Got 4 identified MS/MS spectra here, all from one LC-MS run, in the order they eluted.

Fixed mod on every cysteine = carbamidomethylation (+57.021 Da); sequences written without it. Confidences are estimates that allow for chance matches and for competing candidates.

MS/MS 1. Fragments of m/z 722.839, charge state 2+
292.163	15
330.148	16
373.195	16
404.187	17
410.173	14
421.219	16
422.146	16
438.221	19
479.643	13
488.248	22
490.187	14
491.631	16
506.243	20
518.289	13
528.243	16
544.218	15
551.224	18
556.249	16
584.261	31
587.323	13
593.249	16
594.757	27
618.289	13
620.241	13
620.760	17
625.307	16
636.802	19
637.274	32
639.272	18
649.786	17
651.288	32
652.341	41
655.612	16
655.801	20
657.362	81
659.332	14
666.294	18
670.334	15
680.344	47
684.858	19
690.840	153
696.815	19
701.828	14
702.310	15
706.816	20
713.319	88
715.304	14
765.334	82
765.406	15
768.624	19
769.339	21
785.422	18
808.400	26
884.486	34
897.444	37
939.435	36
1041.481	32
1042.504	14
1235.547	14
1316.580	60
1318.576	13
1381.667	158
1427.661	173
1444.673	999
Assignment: KQM(ox)YLQMNNMK
Conf.: very likely
Assigned peaks: y4 (506.243), y5 +M (637.274), y6 +Q (765.334), y8 +YL (1041.481), y9^2 +M(ox) (594.757), y10 +Q (1316.580), b5 (680.344), b6 +Q (808.400), b7 +M (939.435), b9^2 +NN (584.261), b10^2 +M (649.786), a5 (652.341), precursor-CH4SO^2 (690.840), precursor (1444.673)

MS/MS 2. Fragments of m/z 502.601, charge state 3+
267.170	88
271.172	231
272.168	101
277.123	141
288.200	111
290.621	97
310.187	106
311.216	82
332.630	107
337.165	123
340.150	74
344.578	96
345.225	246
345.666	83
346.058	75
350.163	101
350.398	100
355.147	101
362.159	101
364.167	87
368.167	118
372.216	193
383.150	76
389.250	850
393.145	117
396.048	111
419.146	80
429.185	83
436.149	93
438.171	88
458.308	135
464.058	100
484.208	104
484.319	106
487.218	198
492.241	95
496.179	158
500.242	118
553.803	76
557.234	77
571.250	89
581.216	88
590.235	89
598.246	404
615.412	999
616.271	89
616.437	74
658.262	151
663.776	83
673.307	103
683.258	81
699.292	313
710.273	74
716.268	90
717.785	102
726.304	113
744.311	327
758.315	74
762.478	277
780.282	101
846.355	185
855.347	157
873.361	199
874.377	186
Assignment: QNEKDEFLITLR
Conf.: very likely
Assigned peaks: y2 +LR (288.200), y3 +T (389.250), y5 +LI (615.412), y6 +F (762.478), b4 (500.242), b6 +DE (744.311), y2-NH3 (271.172), y3-NH3 (372.216), y4-H2O (484.319), b5-NH3 (598.246), b6-H2O (726.304), b7-H2O (873.361)

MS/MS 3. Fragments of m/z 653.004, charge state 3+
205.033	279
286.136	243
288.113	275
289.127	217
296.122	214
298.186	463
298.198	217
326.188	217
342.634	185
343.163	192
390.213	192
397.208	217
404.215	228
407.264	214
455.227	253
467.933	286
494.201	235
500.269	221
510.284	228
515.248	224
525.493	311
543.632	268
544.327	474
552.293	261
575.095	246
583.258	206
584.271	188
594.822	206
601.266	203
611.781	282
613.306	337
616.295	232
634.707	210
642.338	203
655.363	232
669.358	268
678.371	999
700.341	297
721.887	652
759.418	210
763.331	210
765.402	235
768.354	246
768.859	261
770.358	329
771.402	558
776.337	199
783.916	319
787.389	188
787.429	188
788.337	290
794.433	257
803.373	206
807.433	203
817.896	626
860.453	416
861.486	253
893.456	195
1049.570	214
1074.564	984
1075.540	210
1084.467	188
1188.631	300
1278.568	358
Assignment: TADVQSPALDVTSQHFLK
Conf.: very likely
Assigned peaks: y3 +FLK (407.264), y4 +H (544.327), y6 +SQ (759.418), y7 +T (860.453), y9 +DV (1074.564), y12^2 +PAL (678.371), y13^2 +S (721.887), b5 (515.248), b8 +SPA (770.358), y5-NH3 (655.363), y12-H2O^2 (669.358), b6-H2O (584.271), int(DVQ) (343.163), int(PALD) (397.208)

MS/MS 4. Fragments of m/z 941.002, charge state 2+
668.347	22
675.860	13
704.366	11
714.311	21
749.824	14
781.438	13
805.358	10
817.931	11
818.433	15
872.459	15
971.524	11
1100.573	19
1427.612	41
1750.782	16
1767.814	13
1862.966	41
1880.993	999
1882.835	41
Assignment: VFGGLGHLEVLNLENNR
Conf.: very likely
Assigned peaks: y7 (872.459), y8 +V (971.524), y9 +E (1100.573), y11^2 +HL (675.860), y12^2 +G (704.366), y15^2 +GGL (817.931), b7 (668.347), b8 +L (781.438), precursor (1880.993), y15^2+i (818.433)

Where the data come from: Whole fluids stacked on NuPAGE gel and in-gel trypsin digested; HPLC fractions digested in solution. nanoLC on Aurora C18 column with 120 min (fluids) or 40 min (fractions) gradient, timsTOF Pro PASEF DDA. Cleavage enzyme: trypsin. Measurements were performed with timsTOF Pro as the instrument.